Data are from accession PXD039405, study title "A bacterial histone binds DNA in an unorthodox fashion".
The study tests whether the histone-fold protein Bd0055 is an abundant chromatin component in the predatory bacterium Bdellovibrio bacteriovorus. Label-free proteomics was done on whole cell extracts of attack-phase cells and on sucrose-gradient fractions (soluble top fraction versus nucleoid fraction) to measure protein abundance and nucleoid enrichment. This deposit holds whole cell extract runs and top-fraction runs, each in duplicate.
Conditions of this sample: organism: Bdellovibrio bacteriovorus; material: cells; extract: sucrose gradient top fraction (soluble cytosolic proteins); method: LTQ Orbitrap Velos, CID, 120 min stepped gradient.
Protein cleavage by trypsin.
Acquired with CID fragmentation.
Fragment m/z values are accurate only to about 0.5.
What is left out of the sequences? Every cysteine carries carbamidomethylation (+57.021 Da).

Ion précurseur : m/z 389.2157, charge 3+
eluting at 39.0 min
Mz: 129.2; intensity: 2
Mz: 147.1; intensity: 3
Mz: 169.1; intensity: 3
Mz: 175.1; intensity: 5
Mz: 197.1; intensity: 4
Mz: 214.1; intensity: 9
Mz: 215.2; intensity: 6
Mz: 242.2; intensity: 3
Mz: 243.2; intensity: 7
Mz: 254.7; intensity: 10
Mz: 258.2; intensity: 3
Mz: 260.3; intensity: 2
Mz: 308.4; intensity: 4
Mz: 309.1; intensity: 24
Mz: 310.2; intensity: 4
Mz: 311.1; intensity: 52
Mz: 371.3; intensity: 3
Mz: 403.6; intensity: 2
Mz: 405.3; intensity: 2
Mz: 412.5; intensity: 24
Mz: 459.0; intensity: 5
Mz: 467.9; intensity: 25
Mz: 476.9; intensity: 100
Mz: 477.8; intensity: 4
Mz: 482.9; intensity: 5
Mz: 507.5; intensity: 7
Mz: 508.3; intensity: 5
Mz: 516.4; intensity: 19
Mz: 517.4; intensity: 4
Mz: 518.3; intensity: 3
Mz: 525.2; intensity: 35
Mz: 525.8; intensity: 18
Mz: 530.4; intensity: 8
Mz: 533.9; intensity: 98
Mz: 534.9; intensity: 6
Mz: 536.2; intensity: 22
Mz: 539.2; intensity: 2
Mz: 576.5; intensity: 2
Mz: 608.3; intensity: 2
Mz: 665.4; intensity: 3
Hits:
#1 VNETTLHPVR [0.99]
Modifications: none
Formula: C50H84N16O16
Calculated mass: 1164.6251 Da
Mass error: +0.1 ppm
Explained intensity: 61%
Backbone bonds with an ion: 7 of 9
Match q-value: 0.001
From protein: peptidylprolyl isomerase (prsA, Q6MR41)
Order taken from the database: P8-V9
Annotated peaks: 476.9 (y8^2+), 533.9 (y9^2+), 311.1 (y5^2+), 467.9 (y8-H2O^2+), 412.5 (y7^2+), 254.7 (y4^2+), 214.1 (b2), 175.1 (y1), 197.1 (b2-NH3), 371.3 (y3)